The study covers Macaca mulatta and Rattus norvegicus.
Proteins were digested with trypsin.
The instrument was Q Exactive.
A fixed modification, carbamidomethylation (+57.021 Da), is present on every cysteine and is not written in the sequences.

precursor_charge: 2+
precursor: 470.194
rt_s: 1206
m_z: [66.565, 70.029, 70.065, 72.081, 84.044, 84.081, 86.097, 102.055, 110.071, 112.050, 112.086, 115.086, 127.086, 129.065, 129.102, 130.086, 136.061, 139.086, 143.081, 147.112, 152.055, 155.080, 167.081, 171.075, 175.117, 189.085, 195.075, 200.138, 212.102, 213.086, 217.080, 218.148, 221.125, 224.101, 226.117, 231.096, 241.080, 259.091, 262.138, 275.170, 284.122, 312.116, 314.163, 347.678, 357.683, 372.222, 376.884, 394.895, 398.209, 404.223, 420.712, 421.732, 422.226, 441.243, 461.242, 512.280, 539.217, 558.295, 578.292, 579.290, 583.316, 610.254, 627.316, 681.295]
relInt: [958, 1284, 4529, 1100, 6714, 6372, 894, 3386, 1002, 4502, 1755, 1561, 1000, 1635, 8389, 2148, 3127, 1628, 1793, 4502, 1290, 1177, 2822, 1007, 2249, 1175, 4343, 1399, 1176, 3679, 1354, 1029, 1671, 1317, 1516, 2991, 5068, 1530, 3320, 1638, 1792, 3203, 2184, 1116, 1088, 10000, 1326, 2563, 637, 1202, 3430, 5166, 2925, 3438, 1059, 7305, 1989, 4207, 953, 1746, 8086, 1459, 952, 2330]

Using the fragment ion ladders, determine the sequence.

The precursor has m/z 470.194 and charge 2+, which gives a neutral mass of 938.373 Da.

y series read C-terminus first; origin at water plus a proton (19.018):
y1 147.112: +128.094 = K
y2 218.148: +71.036 = A
y3 275.170: +57.022 = G
y4 372.222: +97.052 = P
y5 539.217: +166.995 = S(+79.97)
y6 610.254: +71.037 = A
y7 681.295: +71.041 = A
MH+ minus the last y ion: 258.09 = maybe E + E

Reading, N- to C-terminus: [258.09]AAS(ph)PGAK (unresolved stretches are given as masses).

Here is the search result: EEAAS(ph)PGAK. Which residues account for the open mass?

258.09 = EE (calculated 258.085)
Its calculated mass is 938.375 Da, and the precursor gives 938.373.

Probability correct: 99%
Peak labels:
372.222 → y4
129.102 → y1-H2O
583.316 → y7-H3PO4
512.280 → y6-H3PO4
84.044 → E-H2O immonium
84.081 → K-NH3 immonium
241.080 → b2-H2O
70.065 → P immonium
147.112 → y1
441.243 → y5-H3PO4
102.055 → a1
312.116 → b3-H2O
231.096 → a2
681.295 → y7
130.086 → y1-NH3
539.217 → y5
221.125 → y5-H3PO4²⁺
275.170 → y3
259.091 → b2
226.117 → int PGA
610.254 → y6
200.138 → y2-H2O
218.148 → y2